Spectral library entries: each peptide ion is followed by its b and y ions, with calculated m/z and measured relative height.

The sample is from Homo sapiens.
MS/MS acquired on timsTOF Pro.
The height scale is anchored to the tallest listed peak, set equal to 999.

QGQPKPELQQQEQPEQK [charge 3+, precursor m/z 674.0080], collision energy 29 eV
-----
314.146 [341] b_3
383.198 [317] b_7++
411.199 [49] b_4
501.267 [242] y_4
503.769 [999] b_9++
571.775 [232] y_9++
696.349 [203] b_12++
741.365 [54] y_12++
758.368 [287] y_6
760.379 [336] b_13++
853.939 [232] y_14++
878.473 [99] b_8
886.427 [223] y_7
1014.485 [356] y_8
1142.544 [148] y_9
1481.723 [104] y_12
-----

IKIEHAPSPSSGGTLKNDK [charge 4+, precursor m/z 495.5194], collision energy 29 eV
-----
242.186 [564] b_2
311.190 [877] b_5++
355.270 [625] b_3
376.183 [610] y_3
416.730 [488] y_8++
460.246 [892] y_9++
503.762 [801] y_10++
504.278 [183] y_4
552.288 [732] y_11++
595.804 [633] y_12++
617.362 [762] y_5
621.372 [618] b_5
644.331 [739] y_13++
679.849 [633] y_14++
692.409 [336] b_6
718.409 [640] y_6
775.431 [366] y_7
832.452 [999] y_8
876.494 [290] b_8
919.484 [450] y_9
933.489 [328] y_18++
1006.516 [366] y_10
1103.569 [420] y_11
1190.601 [526] y_12
-----

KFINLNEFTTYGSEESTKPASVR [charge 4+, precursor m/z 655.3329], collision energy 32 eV
-----
389.255 [120] b_3
503.298 [307] b_4
529.309 [999] y_5
552.288 [819] y_10++
554.295 [355] b_9++
595.804 [433] y_11++
616.382 [559] b_5
624.315 [770] y_12++
657.404 [445] y_6
705.847 [415] y_13++
756.370 [277] y_14++
758.452 [409] y_7
845.484 [620] y_8
859.467 [451] b_7
974.527 [409] y_9
1006.536 [289] b_8
-----

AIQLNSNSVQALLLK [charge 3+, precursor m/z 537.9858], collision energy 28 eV
-----
260.197 [999] y_2
373.281 [661] y_3
426.271 [947] b_4
486.365 [739] y_4
540.314 [973] b_5
557.402 [830] y_5
685.461 [856] y_6
784.529 [467] y_7
-----

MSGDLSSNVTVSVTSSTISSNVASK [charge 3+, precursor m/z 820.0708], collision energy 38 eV
-----
305.182 [423] y_3
391.128 [310] b_4
404.250 [428] y_4
504.212 [387] b_5
518.293 [239] y_5
591.244 [590] b_6
605.325 [292] y_6
678.276 [99] b_7
684.354 [126] y_14++
692.357 [999] y_7
792.319 [112] b_8
805.441 [324] y_8
891.388 [194] b_9
993.521 [585] y_10
1080.553 [364] y_11
1091.504 [185] b_11
1181.601 [225] y_12
1466.770 [405] y_15
-----

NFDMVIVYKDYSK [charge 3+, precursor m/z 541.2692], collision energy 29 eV
-----
234.145 [460] y_2
262.119 [590] b_2
377.146 [62] b_3
397.208 [999] y_3
402.200 [664] y_6++
451.735 [414] y_7++
508.186 [420] b_4
508.277 [726] y_8++
512.235 [568] y_4
557.811 [358] y_9++
607.254 [477] b_5
613.300 [176] b_10++
623.331 [693] y_10++
640.330 [426] y_5
680.844 [624] y_11++
720.339 [244] b_6
738.347 [318] b_12++
754.379 [295] y_12++
803.393 [511] y_6
902.462 [494] y_7
1015.546 [471] y_8
1114.614 [414] y_9
-----

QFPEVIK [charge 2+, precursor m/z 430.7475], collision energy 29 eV
-----
260.197 [999] y_2
359.265 [440] y_3
488.308 [836] y_4
585.361 [867] y_5
732.429 [408] y_6
-----